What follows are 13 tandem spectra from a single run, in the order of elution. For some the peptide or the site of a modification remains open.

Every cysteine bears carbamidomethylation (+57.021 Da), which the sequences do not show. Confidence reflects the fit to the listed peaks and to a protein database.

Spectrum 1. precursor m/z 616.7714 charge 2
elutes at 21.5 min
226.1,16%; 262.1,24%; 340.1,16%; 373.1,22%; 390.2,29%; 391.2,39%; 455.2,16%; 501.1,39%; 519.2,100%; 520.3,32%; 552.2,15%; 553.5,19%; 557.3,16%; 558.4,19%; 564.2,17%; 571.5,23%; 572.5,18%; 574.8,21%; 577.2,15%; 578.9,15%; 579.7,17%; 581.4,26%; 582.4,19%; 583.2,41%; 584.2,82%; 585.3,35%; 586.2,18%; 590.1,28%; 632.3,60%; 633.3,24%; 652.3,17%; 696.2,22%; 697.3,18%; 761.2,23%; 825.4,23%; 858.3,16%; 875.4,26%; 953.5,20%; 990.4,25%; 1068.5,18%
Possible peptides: {"QNDNEIEQDK": "99%"}
Annotation: 262.1 -> y2, 390.2 -> y3, 519.2 -> y4, 632.3 -> y5, 761.2 -> y6, 875.4 -> y7, 990.4 -> y8, 858.3 -> y7-NH3, 226.1 -> b2-NH3, 340.1 -> b3-H2O, 455.2 -> b4-NH3, 583.2 -> b5-H2O, 584.2 -> b5-NH3, 696.2 -> b6-H2O, 825.4 -> b7-H2O, 520.3 -> y4 isotope, 585.3 -> b5-NH3 isotope, 633.3 -> y5 isotope

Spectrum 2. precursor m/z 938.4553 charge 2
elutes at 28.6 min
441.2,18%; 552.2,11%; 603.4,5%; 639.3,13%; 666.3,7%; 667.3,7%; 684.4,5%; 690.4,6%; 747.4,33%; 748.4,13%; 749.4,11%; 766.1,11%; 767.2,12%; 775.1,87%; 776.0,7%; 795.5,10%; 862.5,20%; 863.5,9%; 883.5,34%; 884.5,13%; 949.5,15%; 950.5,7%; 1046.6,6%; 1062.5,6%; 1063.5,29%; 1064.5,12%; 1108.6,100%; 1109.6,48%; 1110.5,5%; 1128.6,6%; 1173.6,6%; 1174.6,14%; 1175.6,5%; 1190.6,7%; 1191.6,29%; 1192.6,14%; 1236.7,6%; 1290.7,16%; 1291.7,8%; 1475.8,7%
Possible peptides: {"VGENGQVQNSN[+0.9840]GSNSNLR with an M+1 precursor": "90%"}
Annotation: 603.4 -> y5, 690.4 -> y6, 747.4 -> y7, 862.5 -> y8, 949.5 -> y9, 1063.5 -> y10, 1191.6 -> y11, 1290.7 -> y12, 1475.8 -> y14, 684.4 -> b7, 1128.6 -> b11, 1046.6 -> y10-NH3, 1173.6 -> y11-H2O, 1174.6 -> y11-NH3, 666.3 -> b7-H2O, 667.3 -> b7-NH3, 795.5 -> b8-NH3 or y15++, 748.4 -> y7 isotope, 863.5 -> y8 isotope, 950.5 -> y9 isotope, 1064.5 -> y10 isotope, 1175.6 -> y11-NH3 isotope, 1192.6 -> y11 isotope, 1291.7 -> y12 isotope

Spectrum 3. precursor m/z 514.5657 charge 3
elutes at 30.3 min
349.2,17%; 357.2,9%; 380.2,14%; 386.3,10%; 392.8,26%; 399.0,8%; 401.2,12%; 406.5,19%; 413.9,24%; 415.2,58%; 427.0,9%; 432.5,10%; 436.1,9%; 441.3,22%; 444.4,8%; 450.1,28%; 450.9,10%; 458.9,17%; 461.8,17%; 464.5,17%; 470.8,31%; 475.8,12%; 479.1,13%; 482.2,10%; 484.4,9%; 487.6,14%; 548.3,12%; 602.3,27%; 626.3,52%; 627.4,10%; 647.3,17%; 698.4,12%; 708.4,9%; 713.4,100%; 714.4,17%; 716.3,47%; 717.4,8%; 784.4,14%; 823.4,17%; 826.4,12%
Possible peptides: {"RDNN[+0.9840]TNLSNYSDK": "70%", "RDN[+0.9840]NTNLSNYSDK": "20%", "RDNNTN[+0.9840]LSNYSDK": "5%"}
Annotation, assuming the first: 349.2 -> y3, 626.3 -> y5, 713.4 -> y6, 357.2 -> y6++, 826.4 -> y7, 413.9 -> y7++, 470.8 -> y8++, 386.3 -> b3, 602.3 -> b5, 716.3 -> b6, 415.2 -> b7++, 458.9 -> b8++, 627.4 -> y5 isotope, 714.4 -> y6 isotope, 717.4 -> b6 isotope

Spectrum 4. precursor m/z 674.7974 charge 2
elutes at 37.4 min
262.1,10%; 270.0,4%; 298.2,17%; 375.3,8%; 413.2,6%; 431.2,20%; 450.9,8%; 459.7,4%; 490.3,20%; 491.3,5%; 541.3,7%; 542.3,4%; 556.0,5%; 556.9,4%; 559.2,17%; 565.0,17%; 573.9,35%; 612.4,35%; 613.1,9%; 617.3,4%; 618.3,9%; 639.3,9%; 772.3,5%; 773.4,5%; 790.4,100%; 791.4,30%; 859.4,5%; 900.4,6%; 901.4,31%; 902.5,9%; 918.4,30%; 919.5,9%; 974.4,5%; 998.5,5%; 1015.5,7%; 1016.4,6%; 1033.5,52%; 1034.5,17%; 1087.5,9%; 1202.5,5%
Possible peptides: {"DSLDQN[+0.9840]GQDLDK": "95%"}
Annotation: 262.1 -> y2, 375.3 -> y3, 490.3 -> y4, 618.3 -> y5, 790.4 -> y7, 918.4 -> y8, 459.7 -> y8++, 1033.5 -> y9, 573.9 -> y10++, 617.3 -> y11++, 431.2 -> b4, 559.2 -> b5, 859.4 -> b8, 974.4 -> b9, 1087.5 -> b10, 1202.5 -> b11, 772.3 -> y7-H2O, 900.4 -> y8-H2O, 901.4 -> y8-NH3, 450.9 -> y8-H2O++, 1015.5 -> y9-H2O, 565.0 -> y10-H2O++, 298.2 -> b3-H2O, 413.2 -> b4-H2O, 541.3 -> b5-H2O, 491.3 -> y4 isotope, 791.4 -> y7 isotope, 902.5 -> y8-NH3 isotope, 919.5 -> y8 isotope, 1034.5 -> y9 isotope

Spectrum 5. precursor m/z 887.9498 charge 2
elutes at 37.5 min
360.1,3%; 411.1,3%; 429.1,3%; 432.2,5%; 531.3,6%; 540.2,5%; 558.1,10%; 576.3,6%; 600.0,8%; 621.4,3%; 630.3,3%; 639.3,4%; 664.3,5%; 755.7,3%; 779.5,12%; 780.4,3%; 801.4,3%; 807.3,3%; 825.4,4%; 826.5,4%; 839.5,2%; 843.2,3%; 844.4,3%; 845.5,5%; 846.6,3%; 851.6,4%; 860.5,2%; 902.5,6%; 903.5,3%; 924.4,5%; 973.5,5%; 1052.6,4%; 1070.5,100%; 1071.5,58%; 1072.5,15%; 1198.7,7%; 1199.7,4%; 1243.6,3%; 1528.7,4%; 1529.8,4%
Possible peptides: {"SETEEKPAGGASVVGEVK with an M+1 precursor": "99%"}
Annotation: 432.2 -> y4, 531.3 -> y5, 630.3 -> y6, 845.5 -> y9, 902.5 -> y10, 973.5 -> y11, 1070.5 -> y12, 1198.7 -> y13, 600.0 -> y13++, 664.3 -> y14++, 779.5 -> y16++, 576.3 -> b5, 801.4 -> b7, 1243.6 -> b13, 1528.7 -> b16, 1052.6 -> y12-H2O, 429.1 -> b4-H2O, 558.1 -> b5-H2O, 844.4 -> a8, 846.6 -> y9 isotope, 903.5 -> y10 isotope, 1071.5 -> y12 isotope, 1199.7 -> y13 isotope, 1529.8 -> b16 isotope

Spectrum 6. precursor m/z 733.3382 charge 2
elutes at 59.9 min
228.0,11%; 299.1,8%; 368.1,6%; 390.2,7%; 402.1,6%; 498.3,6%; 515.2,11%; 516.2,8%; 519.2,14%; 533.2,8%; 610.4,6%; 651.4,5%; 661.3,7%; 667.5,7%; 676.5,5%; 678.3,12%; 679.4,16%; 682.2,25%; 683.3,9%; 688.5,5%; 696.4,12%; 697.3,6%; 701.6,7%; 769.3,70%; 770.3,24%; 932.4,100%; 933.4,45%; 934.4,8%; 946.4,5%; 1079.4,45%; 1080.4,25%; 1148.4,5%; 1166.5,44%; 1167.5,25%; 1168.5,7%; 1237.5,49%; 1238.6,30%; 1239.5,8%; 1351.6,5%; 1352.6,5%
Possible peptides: {"INASFYSYEENK with an M+1 precursor": "99%"}
Annotation: 390.2 -> y3, 519.2 -> y4, 682.2 -> y5, 769.3 -> y6, 932.4 -> y7, 1079.4 -> y8, 1166.5 -> y9, 1237.5 -> y10, 1351.6 -> y11, 676.5 -> y11++, 228.0 -> b2, 299.1 -> b3, 533.2 -> b5, 696.4 -> b6, 946.4 -> b8, 1148.4 -> y9-H2O, 610.4 -> y10-H2O++, 368.1 -> b4-H2O, 515.2 -> b5-H2O, 678.3 -> b6-H2O, 679.4 -> b6-NH3, 683.3 -> y5 isotope, 697.3 -> b6 isotope, 770.3 -> y6 isotope, 933.4 -> y7 isotope, 1080.4 -> y8 isotope, 1167.5 -> y9 isotope, 1238.6 -> y10 isotope, 1352.6 -> y11 isotope

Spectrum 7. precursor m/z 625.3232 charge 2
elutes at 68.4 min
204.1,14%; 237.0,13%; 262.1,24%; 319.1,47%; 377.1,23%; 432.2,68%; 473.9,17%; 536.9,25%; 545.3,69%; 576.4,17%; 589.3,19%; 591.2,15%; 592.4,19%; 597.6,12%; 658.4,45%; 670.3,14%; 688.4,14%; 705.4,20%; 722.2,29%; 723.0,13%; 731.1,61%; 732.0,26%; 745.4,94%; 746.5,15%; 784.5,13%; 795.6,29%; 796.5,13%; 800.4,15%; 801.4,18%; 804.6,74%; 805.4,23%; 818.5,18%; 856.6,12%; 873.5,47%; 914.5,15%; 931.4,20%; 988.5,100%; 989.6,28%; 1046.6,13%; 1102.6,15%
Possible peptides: {"FNDQSLLLN[+0.9840]GK": "99%"}
Annotation: 204.1 -> y2, 319.1 -> y3, 432.2 -> y4, 545.3 -> y5, 658.4 -> y6, 745.4 -> y7, 873.5 -> y8, 988.5 -> y9, 1102.6 -> y10, 262.1 -> b2, 377.1 -> b3, 592.4 -> b5, 705.4 -> b6, 818.5 -> b7, 931.4 -> b8, 1046.6 -> b9, 688.4 -> b6-NH3, 800.4 -> b7-H2O, 801.4 -> b7-NH3, 914.5 -> b8-NH3, 746.5 -> y7 isotope, 989.6 -> y9 isotope

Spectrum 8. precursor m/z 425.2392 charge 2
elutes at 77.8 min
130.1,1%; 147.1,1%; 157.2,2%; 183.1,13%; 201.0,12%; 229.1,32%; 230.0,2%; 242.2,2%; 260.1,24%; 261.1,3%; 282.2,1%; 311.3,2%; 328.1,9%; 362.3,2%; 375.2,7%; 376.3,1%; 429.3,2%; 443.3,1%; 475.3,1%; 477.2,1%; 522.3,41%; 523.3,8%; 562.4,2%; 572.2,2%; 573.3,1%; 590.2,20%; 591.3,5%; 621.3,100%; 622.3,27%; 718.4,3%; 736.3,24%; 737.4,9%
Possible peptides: {"LDVFDLK": "99%"}
Annotation: 260.1 -> y2, 375.2 -> y3, 522.3 -> y4, 621.3 -> y5, 311.3 -> y5++, 736.3 -> y6, 229.1 -> b2, 328.1 -> b3, 590.2 -> b5, 718.4 -> y6-H2O, 201.0 -> a2, 376.3 -> y3 isotope, 523.3 -> y4 isotope, 591.3 -> b5 isotope, 622.3 -> y5 isotope, 737.4 -> y6 isotope

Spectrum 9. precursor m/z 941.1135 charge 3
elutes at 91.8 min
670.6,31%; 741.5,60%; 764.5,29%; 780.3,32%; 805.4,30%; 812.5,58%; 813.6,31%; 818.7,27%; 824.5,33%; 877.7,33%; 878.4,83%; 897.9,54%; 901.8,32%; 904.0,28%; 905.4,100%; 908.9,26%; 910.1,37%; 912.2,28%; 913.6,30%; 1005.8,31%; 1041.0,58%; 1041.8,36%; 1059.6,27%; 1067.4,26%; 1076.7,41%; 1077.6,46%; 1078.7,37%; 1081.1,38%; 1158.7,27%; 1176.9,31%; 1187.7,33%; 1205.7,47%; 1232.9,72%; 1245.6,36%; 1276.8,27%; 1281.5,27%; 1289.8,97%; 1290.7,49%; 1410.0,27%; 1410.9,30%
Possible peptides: {"LDQIEAAAQSFAQATAQQAN[+0.9840]TSESDPK": "70%", "LDQIEAAAQSFAQATAQQ[+0.9840]ANTSESDPK": "5%"}
Annotation, assuming the first: 878.4 -> y8, 1077.6 -> y10, 1205.7 -> y11, 1276.8 -> y12, 824.5 -> y16++, 897.9 -> y17++, 1005.8 -> y19++, 1041.0 -> y20++, 1076.7 -> y21++, 1176.9 -> y23++, 670.6 -> b6, 741.5 -> b7, 812.5 -> b8, 1245.6 -> b12, 1289.8 -> b25++, 1059.6 -> y10-H2O, 764.5 -> b15-H2O++, 813.6 -> b8 isotope, 1078.7 -> y10 isotope

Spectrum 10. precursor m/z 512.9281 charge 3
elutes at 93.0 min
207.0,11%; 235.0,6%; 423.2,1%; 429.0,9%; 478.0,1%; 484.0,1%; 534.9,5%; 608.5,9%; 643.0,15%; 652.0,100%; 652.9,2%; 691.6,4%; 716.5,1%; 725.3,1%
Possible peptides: {"SFSFSEIDHLLNK": "90%"}
Annotation: 534.9 -> y9++, 608.5 -> y10++, 652.0 -> y11++, 235.0 -> b2, 643.0 -> y11-H2O++, 429.0 -> y11-H2O+++, 207.0 -> a2

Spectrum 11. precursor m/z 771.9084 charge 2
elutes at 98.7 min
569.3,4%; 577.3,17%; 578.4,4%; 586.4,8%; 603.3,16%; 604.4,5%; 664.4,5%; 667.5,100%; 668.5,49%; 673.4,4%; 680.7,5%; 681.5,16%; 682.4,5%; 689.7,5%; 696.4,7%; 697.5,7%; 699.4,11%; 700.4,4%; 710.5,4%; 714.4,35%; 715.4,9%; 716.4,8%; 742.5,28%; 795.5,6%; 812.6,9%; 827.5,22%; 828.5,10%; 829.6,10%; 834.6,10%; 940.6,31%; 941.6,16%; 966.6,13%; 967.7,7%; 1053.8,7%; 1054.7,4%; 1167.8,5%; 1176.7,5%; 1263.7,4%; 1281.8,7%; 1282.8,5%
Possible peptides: {"NFNNLIIHPLSNF": "99%"}
Annotation: 577.3 -> y5, 714.4 -> y6, 827.5 -> y7, 940.6 -> y8, 1053.8 -> y9, 1167.8 -> y10, 1281.8 -> y11, 603.3 -> b5, 966.6 -> b8, 1176.7 -> b10, 696.4 -> y6-H2O, 586.4 -> b5-NH3, 699.4 -> b6-NH3, 812.6 -> b7-NH3, 578.4 -> y5 isotope, 604.4 -> b5 isotope, 700.4 -> b6-NH3 isotope, 715.4 -> y6 isotope, 828.5 -> y7 isotope, 941.6 -> y8 isotope, 967.7 -> b8 isotope, 1054.7 -> y9 isotope, 1282.8 -> y11 isotope

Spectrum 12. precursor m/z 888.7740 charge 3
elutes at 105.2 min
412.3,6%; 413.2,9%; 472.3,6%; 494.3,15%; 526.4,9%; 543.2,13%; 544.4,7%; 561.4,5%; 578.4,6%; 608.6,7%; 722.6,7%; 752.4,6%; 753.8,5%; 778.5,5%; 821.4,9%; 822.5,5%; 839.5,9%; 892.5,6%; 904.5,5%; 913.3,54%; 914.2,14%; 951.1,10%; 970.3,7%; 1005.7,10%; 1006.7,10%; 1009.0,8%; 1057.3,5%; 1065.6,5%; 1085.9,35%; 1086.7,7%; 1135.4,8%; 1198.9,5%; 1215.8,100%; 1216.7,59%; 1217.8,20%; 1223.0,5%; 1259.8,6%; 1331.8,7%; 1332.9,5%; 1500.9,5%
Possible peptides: {"FAAYVSSIPGNIANFDFQN[+0.9840]LPYSK": "40%", "FAAYVSSIPGN[+0.9840]IANFDFQNLPYSK": "20%", "FAAYVSSIPGNIAN[+0.9840]FDFQNLPYSK": "15%", "FAAYVSSIPGNIANFDFQ[+0.9840]NLPYSK": "5%"}
Annotation, assuming the first: 494.3 -> y4, 722.6 -> y6, 913.3 -> y16++, 970.3 -> y17++, 1057.3 -> y19++, 839.5 -> b8, 1085.9 -> b20++, 1215.8 -> b22++, 904.5 -> y16-H2O++, 821.4 -> b8-H2O, 822.5 -> b8-H2O isotope

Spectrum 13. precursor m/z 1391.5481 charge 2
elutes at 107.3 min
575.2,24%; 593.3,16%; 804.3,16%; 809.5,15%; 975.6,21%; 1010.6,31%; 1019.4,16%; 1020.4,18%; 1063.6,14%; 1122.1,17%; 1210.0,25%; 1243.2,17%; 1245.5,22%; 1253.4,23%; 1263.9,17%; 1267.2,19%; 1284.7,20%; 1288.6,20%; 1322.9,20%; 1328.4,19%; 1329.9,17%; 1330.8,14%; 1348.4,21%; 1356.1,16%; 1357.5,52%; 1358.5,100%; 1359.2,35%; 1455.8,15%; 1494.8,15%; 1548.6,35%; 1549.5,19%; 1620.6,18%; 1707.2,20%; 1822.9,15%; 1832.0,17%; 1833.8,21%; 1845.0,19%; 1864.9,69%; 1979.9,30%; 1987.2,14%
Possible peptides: {"NNSQDDEDPFADWDLSDIEPDNDD with an M+1 precursor": "50%", "NNSQDDEDPFADWDLSDIEPDN[+0.9840]DD": "5%"}
Annotation, assuming the first: 575.2 -> y5, 1019.4 -> y9, 1548.6 -> y13, 1348.4 -> b12, 1549.5 -> y13 isotope

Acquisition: The study covers Mesomycoplasma hyopneumoniae 232 and Mycoplasma feriruminatoris. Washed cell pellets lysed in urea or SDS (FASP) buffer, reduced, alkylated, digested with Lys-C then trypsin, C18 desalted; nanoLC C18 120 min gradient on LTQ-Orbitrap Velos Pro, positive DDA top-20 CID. Sample conditions: strain: 232; material: cells; medium: Hayflick medium without glucose with 0.5% sodium pyruvate; time: 48 h growth. Digestion protease: trypsin. The mass spectrometer used was LTQ Orbitrap Velos, with CID as the fragmentation method. Low-resolution MS/MS; allow 0.5 m/z on fragment masses.